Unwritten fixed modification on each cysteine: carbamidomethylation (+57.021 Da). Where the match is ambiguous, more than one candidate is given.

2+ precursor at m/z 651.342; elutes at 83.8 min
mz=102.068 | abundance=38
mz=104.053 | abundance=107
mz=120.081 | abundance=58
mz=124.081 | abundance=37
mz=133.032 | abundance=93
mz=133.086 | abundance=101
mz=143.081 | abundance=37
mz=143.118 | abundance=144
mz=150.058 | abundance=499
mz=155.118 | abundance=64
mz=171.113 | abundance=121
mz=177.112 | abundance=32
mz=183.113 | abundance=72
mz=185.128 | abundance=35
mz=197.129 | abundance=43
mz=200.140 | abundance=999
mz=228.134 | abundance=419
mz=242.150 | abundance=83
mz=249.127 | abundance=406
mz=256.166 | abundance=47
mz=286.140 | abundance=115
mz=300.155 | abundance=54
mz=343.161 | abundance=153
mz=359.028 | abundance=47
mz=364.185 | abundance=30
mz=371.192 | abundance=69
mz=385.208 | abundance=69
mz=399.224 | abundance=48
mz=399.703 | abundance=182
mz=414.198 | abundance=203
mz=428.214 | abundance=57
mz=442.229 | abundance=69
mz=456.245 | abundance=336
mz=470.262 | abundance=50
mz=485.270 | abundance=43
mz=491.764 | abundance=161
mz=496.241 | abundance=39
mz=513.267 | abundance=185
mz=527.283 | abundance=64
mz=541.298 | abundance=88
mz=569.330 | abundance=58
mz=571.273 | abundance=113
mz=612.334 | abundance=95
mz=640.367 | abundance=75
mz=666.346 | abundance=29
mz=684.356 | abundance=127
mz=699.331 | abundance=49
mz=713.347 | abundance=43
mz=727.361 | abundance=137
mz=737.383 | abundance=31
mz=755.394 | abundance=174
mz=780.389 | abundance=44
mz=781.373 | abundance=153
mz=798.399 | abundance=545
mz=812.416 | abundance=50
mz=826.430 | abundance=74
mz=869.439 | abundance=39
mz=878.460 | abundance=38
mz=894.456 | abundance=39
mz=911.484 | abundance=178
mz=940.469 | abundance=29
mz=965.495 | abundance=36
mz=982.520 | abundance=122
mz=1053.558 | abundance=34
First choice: NIDAVVDAIAAVM
Chance of being right: 99%
Also possible: none close
Share of listed intensity explained: 67%; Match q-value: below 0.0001; Species: Cupriavidus necator
Peak identities:
a2	200.140
b8	798.399
y1	150.058
b2	228.134
y2	249.127
b4	414.198
b5	513.267
b9	911.484
b3	343.161
b8-NH3	781.373
int. AV-CO	143.118
b7	727.361
b10	982.520
int. AV	171.113
int. DAV	286.140
imm. M	104.053
b6	612.334
int. AAV	242.150
int. DAIA	371.192
int. DAVV	385.208
int. IDA	300.155
int. IDAV	399.224
int. AIA	256.166
b8-H2O	780.389
a5	485.270
b5-NH3	496.241
b9-NH3	894.456
int. AA	143.081
b10-NH3	965.495
int. AI	185.128
b11	1053.558

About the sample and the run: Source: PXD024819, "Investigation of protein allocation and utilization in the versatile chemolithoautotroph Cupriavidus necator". The sample is from Cupriavidus necator H16. Recorded for this sample: strain: H16 (DSM 428); genome: GCA_000009285.2; material: whole cells; setting: chemostat steady state; medium: minimal medium, ammonium limitation (fructose carbon source); dilution rate: 0.20 per hour. The protein sample was treated with trypsin for digestion. Instrument: Q Exactive HF; fragmentation: HCD.